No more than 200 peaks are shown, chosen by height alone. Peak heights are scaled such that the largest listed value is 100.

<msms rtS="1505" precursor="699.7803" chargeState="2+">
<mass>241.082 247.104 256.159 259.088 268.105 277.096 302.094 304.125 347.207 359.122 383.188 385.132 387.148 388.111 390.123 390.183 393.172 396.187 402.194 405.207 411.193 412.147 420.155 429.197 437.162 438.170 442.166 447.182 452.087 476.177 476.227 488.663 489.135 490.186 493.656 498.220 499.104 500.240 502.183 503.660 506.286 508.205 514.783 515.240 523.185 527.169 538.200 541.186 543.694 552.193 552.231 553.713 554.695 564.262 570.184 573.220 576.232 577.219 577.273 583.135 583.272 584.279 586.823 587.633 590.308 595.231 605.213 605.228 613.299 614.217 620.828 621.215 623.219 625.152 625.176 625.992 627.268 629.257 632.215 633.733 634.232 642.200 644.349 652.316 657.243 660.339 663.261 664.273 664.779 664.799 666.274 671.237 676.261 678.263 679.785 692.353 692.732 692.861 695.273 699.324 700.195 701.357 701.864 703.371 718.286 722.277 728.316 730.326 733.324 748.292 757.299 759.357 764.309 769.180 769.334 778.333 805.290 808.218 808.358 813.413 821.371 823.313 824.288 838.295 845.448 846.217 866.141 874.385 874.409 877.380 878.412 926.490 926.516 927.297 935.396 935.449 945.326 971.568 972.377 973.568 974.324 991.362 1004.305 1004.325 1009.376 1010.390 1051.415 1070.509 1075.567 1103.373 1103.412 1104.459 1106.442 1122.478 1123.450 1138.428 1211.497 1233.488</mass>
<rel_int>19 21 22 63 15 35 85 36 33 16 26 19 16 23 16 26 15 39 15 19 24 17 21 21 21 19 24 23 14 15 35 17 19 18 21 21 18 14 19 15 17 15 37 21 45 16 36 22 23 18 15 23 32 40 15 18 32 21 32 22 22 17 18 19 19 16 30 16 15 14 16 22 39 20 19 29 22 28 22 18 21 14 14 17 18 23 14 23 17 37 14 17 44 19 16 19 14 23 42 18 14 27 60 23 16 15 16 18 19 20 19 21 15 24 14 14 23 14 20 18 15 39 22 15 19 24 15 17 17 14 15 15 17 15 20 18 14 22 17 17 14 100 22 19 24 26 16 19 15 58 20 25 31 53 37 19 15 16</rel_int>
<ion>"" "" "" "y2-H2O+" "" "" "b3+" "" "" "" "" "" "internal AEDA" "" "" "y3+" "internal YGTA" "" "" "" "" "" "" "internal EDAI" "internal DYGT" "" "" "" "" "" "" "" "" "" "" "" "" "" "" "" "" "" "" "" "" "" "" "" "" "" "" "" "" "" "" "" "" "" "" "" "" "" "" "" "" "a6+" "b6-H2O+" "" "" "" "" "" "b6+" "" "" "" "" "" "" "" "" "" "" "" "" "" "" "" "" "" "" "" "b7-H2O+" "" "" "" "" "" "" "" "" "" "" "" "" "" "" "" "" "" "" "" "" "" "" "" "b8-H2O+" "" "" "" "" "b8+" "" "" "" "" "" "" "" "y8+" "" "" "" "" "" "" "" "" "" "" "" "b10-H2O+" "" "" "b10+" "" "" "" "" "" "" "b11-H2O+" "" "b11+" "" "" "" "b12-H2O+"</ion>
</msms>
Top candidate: GEDYGTAEDAIEE
Confidence in the match: toss-up, 60%
Also possible: something else (toss-up, 40%)
Measured neutral mass: 1397.546 Da

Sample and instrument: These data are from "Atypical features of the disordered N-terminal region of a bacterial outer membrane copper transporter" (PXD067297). The biological source of the sample is Caulobacter vibrioides NA1000. Peptides were produced with trypsin as the protease. The experiment used timsTOF Pro as its mass spectrometer.